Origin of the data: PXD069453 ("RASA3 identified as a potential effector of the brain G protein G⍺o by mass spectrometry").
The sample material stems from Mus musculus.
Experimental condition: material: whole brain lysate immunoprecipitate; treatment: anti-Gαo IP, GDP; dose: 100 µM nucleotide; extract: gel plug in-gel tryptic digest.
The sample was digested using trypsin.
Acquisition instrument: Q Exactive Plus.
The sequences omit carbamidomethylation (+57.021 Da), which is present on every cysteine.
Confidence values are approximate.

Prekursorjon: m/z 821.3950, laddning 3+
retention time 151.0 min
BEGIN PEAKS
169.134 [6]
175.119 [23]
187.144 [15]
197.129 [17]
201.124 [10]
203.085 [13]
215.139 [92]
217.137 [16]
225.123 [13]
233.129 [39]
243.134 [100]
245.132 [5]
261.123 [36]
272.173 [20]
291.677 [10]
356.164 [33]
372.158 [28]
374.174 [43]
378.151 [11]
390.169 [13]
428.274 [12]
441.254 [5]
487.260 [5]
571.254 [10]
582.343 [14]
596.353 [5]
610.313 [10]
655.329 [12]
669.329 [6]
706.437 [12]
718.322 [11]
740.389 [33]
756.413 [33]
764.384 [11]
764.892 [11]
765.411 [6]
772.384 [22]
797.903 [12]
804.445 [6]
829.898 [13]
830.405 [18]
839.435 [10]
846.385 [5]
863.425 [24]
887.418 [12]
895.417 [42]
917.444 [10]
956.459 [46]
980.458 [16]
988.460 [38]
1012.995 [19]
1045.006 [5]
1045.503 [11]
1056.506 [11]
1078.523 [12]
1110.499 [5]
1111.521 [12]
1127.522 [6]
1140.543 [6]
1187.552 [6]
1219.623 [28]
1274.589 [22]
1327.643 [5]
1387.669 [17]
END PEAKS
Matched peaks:
175.119: y1
215.139: a2
217.137: internal LM-28
225.123: b2-18
243.134: b2
245.132: internal LM
272.173: y2
356.164: b3-18
374.174: b3
428.274: y3
487.260: b4
655.329: b5-18
740.389: y13-64^2
756.413: y6
772.384: y13^2
797.903: y14-64^2
829.898: y14^2
830.405: y14^2 13C
863.425: y15-64^2
895.417: y15^2
956.459: y16-64^2
988.460: y16^2
1045.006: y17^2
1045.503: y17^2 13C
Best candidate: ELMLWMDGINLQM[Oxidation]DAQERPR
P(correct): 0.98
Mods: oxidation on M13; Elemental formula: C104H168N30O33S3; Theoretical neutral mass: 2461.1552 Da; Mass error: +3.2 ppm; Matched intensity: 57%; Bond coverage: 10 of 19; Source protein: Spectrin beta chain (Sptbn2, Q68FG2); Residues: 1918-1937; Species: Mus musculus